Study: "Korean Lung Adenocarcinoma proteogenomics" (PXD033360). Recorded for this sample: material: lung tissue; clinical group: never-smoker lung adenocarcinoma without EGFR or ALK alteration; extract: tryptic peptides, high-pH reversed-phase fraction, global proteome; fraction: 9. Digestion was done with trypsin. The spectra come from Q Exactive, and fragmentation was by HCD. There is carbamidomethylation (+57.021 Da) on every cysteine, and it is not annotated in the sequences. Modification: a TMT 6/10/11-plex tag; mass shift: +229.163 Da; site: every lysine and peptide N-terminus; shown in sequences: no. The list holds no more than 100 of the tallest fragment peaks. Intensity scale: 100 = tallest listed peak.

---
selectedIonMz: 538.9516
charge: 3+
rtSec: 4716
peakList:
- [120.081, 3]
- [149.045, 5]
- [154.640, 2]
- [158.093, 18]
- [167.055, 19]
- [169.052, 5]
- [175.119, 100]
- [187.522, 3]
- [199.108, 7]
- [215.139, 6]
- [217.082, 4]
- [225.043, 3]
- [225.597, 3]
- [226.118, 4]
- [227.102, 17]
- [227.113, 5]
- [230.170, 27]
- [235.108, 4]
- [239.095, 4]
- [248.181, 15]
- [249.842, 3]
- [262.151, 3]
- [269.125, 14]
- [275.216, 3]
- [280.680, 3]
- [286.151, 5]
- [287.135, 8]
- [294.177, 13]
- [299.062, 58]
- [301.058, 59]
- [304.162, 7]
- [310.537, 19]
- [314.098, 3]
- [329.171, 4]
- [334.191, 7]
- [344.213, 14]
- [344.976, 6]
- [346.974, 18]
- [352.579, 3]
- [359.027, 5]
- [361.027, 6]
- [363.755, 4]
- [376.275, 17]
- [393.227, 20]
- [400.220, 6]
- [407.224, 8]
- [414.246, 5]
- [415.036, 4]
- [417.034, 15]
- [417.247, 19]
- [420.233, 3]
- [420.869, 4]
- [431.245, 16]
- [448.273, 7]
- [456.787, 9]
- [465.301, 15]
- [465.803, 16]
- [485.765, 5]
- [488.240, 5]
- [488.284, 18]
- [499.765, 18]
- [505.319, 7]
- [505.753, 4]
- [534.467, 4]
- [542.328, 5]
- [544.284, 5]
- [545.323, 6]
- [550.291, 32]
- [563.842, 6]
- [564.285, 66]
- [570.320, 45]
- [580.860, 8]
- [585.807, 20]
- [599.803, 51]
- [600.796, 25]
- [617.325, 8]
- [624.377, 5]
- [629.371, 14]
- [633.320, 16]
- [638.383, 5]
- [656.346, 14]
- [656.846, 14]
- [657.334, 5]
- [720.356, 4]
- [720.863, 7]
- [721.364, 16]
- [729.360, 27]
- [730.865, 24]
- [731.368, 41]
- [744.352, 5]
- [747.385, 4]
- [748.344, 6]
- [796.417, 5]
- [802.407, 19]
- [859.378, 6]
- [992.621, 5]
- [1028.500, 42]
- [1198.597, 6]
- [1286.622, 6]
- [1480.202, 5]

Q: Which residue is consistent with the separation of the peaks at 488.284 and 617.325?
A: The match is glutamate (E): gap 129.041, residue mass 129.043.

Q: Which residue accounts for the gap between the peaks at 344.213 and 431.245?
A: The interval measures 87.032 and matches serine (S), residue mass 87.032.

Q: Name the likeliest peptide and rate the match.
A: NSRPEANEALER
Reliability: secure, 99%

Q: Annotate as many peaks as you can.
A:
* 158.093 = y1-NH3
* 175.119 = y1
* 199.108 = internal PE-CO
* 227.102 = internal PE
* 230.170 = whole tag
* 286.151 = y2-H2O
* 287.135 = y2-NH3
* 294.177 = b3++
* 304.162 = y2
* 334.191 = b4-NH3++
* 344.213 = b1
* 400.220 = y3-NH3
* 407.224 = b5++
* 417.247 = y3
* 431.245 = b2
* 488.284 = y4
* 499.765 = b7++
* 505.753 = y9-H2O++
* 564.285 = b8++
* 570.320 = b3-NH3
* 599.803 = b9++
* 617.325 = y5
* 656.346 = b10++
* 656.846 = b10++ 13C
* 720.863 = b11++
* 731.368 = y6
* 796.417 = b5-NH3
* 802.407 = y7
* 1028.500 = y9
* 1198.597 = b9

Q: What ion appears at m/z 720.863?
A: m/z 720.863 is due to b11++, that is, the first 11 residues (NSRPEANEALE), charge 2+.

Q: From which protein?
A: Chloride intracellular channel protein 4 (CLIC4, Q9Y696), residues 131 to 142.

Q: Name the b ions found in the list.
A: b1, b2, b3, b5, b7, b8, b9, b10 and b11.